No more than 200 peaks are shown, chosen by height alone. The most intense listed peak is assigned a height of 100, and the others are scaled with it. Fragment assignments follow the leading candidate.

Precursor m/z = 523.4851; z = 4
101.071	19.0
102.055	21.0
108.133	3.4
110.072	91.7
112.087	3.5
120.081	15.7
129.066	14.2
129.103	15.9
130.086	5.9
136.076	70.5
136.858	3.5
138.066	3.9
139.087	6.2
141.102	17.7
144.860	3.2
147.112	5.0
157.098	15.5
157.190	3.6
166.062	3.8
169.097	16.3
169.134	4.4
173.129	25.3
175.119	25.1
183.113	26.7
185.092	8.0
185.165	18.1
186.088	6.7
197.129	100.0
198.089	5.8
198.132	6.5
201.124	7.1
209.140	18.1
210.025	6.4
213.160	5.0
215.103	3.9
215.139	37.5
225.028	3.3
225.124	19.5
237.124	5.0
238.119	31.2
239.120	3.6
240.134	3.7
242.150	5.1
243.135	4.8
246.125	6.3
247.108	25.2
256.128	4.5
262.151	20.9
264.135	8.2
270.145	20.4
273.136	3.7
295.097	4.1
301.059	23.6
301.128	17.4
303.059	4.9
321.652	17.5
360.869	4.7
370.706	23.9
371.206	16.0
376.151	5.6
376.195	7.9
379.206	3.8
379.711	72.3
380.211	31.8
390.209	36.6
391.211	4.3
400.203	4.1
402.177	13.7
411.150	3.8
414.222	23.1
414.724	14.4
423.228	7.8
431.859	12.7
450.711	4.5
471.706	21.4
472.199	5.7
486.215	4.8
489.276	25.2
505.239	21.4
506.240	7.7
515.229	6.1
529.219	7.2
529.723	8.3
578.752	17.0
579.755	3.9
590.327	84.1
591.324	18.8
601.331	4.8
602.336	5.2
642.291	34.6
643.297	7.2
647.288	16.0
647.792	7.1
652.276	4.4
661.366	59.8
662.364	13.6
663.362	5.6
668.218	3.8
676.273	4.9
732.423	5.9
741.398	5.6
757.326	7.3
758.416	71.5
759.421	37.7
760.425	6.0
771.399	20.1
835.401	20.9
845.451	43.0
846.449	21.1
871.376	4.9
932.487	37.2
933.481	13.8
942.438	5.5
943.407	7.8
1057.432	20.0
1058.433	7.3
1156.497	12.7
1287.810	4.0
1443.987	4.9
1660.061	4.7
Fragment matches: 110.072 -> Imm-H; 136.076 -> Imm-Y; 215.139 -> a2; 390.209 -> y3; 642.291 -> y5; 175.119 -> y1; 471.706 -> y8++; 505.239 -> y4; 102.055 -> a1; 262.151 -> y2; 1057.432 -> y9; 225.124 -> b2-H2O; 101.071 -> Imm-Q; 321.652 -> y5++; 578.752 -> y10++; 647.288 -> y11++; 402.177 -> internal TYH; 431.859 -> y11+++; 1156.497 -> y10; 529.723 -> y9++ isotope; 506.240 -> y4 isotope; 757.326 -> y6; 1058.433 -> y9 isotope; 643.297 -> y5 isotope; 529.219 -> y9++; 647.792 -> y11++ isotope; 515.229 -> internal YHVD; 871.376 -> y7; 243.135 -> b2; 486.215 -> y12+++; 391.211 -> y3 isotope; 112.087 -> Imm-R-NH3
Best hit: (ac)-SIQYTYHVDANDHDQSR
How sure: confident, 99%
Modified residues: acetylation on the N-terminus; Molecular formula: C88H127N27O33; Calculated monoisotopic mass: 2089.9090 Da; Intensity explained: 32%; From protein: Semenogelin-1 (SEMG1, P04279); Precursor neutral mass: 2089.911 Da; Order not shown by the fragments: S1-I2, Q3-T5

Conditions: Taxon: Homo sapiens. Sample conditions: material: ejaculated spermatozoa. Fragmentation was done with HCD.